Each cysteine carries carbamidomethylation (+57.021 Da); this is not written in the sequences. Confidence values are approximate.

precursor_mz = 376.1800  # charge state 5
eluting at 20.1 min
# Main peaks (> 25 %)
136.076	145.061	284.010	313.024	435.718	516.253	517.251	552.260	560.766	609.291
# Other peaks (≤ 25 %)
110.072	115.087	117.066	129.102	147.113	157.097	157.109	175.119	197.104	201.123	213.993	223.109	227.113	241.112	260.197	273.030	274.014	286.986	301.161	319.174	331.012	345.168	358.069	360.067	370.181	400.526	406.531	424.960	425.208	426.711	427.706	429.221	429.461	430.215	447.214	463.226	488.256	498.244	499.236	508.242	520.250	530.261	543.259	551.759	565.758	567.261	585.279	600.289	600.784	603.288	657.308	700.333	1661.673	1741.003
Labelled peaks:
m/z 175.12: y1
m/z 319.17: y3
m/z 463.23: y5
m/z 520.25: y6
m/z 657.31: y7
m/z 435.72: y9++
m/z 517.25: y10++
m/z 345.17: y10+++
m/z 560.77: y11++
m/z 609.29: y12++
m/z 406.53: y12+++
m/z 530.26: y15+++
m/z 145.06: b2
m/z 223.11: b5++
m/z 157.11: y1-H2O
m/z 301.16: y3-H2O
m/z 426.71: y9-H2O++
m/z 508.24: y10-H2O++
m/z 551.76: y11-H2O++
m/z 600.29: y12-H2O++
m/z 600.78: y12-NH3++
m/z 370.18: b8-H2O++
m/z 117.07: a2
m/z 429.22: int GSRQ
m/z 110.07: immonium H
m/z 136.08: immonium Y
m/z 552.26: y11-H2O++ 13C
Match: GSGSRQSPSYGRHGSGSGR, 0.99
Mods: none
Molecular formula: C73H117N31O28
Monoisotopic mass: 1875.8684 Da
Mass error: -2.6 ppm
Matched intensity: 56%
Bond coverage: 12 of 18
Organism: Homo sapiens
Order taken from the database: G1-S2, G3-S4, Q6-S7, G11-R12, S15-G16, S17-G18

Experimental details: Organism of origin: Homo sapiens. The proteins had been digested by trypsin. Ions fragmented via HCD.